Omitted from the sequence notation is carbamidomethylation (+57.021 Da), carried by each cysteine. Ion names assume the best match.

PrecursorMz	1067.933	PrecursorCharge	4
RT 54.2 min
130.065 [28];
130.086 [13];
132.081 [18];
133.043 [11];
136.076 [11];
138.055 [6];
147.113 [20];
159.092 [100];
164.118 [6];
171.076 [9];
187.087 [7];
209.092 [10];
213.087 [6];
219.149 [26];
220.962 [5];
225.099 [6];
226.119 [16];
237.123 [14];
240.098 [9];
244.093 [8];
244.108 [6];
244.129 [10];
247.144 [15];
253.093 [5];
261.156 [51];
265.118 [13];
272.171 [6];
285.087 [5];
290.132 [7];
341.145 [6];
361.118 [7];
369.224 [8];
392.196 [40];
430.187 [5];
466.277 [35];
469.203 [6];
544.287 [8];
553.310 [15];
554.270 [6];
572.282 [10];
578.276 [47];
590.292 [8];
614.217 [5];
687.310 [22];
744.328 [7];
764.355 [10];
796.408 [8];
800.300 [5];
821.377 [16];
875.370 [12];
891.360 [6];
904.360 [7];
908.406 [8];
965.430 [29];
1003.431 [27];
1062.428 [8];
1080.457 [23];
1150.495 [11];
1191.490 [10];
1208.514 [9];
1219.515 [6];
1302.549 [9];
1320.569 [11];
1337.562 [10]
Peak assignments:
- 147.113: y1
- 261.156: y2
- 392.196: y3
- 578.276: y4
- 764.355: y5
- 821.377: y6
- 908.406: y7
- 965.430: y8
- 1080.457: y9
- 1208.514: y10
- 1337.562: y11
- 247.144: b2
- 572.282: b5
- 687.310: b6
- 744.328: b7
- 875.370: b8
- 1003.431: b9
- 1150.495: b10
- 130.086: y1-17
- 244.129: y2-17
- 1191.490: y10-17
- 554.270: b5-18
- 1219.515: b11-18
- 1320.569: b12-18
- 219.149: a2
- 544.287: a5
- 225.099: int(SH)
- 244.093: int(QD)
- 244.108: int(GW)
- 253.093: int(HN[+0.9840])
- 361.118: int(CAE)
- 430.187: int(GWW)
- 133.043: Imm-C(cam)
- 159.092: Imm-W
ID: VFTSHN[+0.9840]GMQFSTWDNDNDRFEGNCAEQDGSGWWMNK 98%
Mods: deamidation on N6
Molecular formula: C182H250N52O63S3

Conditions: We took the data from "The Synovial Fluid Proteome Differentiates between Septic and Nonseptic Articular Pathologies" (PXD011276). The sample material stems from Equus caballus. Peptides were produced with trypsin as the protease. The mass spectrometer was Q Exactive.